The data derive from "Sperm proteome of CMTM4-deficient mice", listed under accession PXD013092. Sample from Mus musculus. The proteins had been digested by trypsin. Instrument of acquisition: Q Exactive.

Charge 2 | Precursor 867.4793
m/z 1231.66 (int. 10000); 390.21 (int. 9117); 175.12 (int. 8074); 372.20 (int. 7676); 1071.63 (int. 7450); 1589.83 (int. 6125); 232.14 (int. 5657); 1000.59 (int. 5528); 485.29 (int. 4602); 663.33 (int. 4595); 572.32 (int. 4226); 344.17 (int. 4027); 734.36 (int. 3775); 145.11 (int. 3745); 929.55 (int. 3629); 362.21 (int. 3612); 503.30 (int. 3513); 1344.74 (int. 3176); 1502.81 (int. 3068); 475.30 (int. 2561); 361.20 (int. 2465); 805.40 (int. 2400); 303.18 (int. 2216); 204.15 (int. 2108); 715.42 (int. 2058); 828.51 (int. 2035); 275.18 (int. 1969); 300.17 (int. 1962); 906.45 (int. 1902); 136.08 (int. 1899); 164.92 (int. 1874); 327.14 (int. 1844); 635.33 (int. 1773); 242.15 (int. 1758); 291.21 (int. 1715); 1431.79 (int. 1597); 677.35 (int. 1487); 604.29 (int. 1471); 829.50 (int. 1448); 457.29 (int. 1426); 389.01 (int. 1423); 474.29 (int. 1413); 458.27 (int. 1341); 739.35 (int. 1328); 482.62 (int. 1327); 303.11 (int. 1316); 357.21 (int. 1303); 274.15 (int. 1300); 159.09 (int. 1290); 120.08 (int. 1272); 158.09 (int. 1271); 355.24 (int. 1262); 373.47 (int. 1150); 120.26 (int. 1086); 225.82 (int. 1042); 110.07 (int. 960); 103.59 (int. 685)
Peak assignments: 175.12 -> y(1), 361.20 -> y(2), 474.29 -> y(3), 715.42 -> y(6), 828.51 -> y(7), 929.55 -> y(8), 1000.59 -> y(9), 1071.63 -> y(10), 1231.66 -> y(11), 1344.74 -> y(12), 1431.79 -> y(13), 1502.81 -> y(14), 232.14 -> b(1), 303.18 -> b(2), 390.21 -> b(3), 503.30 -> b(4), 663.33 -> b(5), 734.36 -> b(6), 805.40 -> b(7), 906.45 -> b(8), 158.09 -> y(1)-NH3, 344.17 -> y(2)-NH3, 372.20 -> b(3)-H2O, 485.29 -> b(4)-H2O, 204.15 -> a(1), 275.18 -> a(2), 362.21 -> a(3), 475.30 -> a(4), 635.33 -> a(5), 242.15 -> internal AAV, 300.17 -> internal LW, 303.11 -> internal C(cam)AA, 355.24 -> internal LAAV, 357.21 -> internal AATL, 159.09 -> imm W, 145.11 -> tag ion
What it could be:
- (itraq4)-SASLC(cam)AATLAAVLWR	99%
Mods: an iTRAQ 4-plex tag on the N-terminus and carbamidomethylation on C5
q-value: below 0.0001
Observed mass: 1732.944 Da